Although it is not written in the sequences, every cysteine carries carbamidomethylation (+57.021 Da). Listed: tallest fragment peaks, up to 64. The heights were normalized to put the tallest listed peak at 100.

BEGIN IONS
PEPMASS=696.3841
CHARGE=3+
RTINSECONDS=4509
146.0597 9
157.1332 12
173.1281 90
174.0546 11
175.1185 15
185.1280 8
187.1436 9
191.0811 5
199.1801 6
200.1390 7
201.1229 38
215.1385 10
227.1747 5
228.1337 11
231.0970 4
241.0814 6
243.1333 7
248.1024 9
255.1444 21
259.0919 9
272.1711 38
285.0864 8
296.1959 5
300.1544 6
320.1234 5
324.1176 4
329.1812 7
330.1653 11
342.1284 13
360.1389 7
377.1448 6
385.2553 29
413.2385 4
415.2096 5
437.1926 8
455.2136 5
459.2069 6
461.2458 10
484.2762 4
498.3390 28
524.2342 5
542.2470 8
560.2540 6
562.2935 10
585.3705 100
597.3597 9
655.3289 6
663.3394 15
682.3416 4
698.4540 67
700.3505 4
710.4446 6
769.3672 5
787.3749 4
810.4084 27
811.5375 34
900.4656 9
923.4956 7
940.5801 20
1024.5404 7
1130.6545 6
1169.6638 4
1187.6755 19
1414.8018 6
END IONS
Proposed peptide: SIEETLNLGW(+3.99)ELLSLLPR, very likely, 90%
Modifications: oxidation to kynurenine on W10
Molecular formula: C94H155N23O30
Precursor mass error: -0.3 ppm
Matched intensity: 78%
Backbone bonds with an ion: 16 of 17
From protein: A-type ATP synthase subunit B (atpB, O27035)
Location: 427-444
Taxon: Methanothermobacter thermautotrophicus
Observed mass: 2086.130 Da
Explained peaks:
| m/z | ion |
|---|---|
| 173.1281 | a2 |
| 175.1185 | y1 |
| 187.1436 | internal TL-CO |
| 199.1801 | internal LL-CO |
| 200.1390 | internal LN-CO |
| 201.1229 | b2 |
| 215.1385 | internal TL |
| 227.1747 | internal LL |
| 228.1337 | internal LN |
| 231.0970 | internal ET |
| 241.0814 | internal EE-H2O |
| 243.1333 | internal IE |
| 248.1024 | internal GW(+3.99) |
| 255.1444 | y2-NH3 |
| 259.0919 | internal EE |
| 272.1711 | y2 |
| 320.1234 | internal W(+3.99)E |
| 329.1812 | internal TLN |
| 330.1653 | b3 |
| 342.1284 | internal EET-H2O |
| 360.1389 | internal EET |
| 377.1448 | internal GW(+3.99)E |
| 385.2553 | y3 |
| 459.2069 | b4 |
| 498.3390 | y4 |
| 542.2470 | b5-H2O |
| 560.2540 | b5 |
| 585.3705 | y5 |
| 655.3289 | b6-H2O |
| 698.4540 | y6 |
| 769.3672 | b7-H2O |
| 787.3749 | b7 |
| 811.5375 | y7 |
| 900.4656 | b8 |
| 940.5801 | y8 |
| 1130.6545 | y9 |
| 1169.6638 | y10-H2O |
| 1187.6755 | y10 |
| 1414.8018 | y12 |

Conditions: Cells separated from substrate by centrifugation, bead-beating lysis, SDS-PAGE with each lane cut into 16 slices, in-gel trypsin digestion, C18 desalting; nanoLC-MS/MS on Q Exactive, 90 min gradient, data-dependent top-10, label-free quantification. Cleavage enzyme: trypsin. The instrument in this experiment was Q Exactive; ions were fragmented by HCD.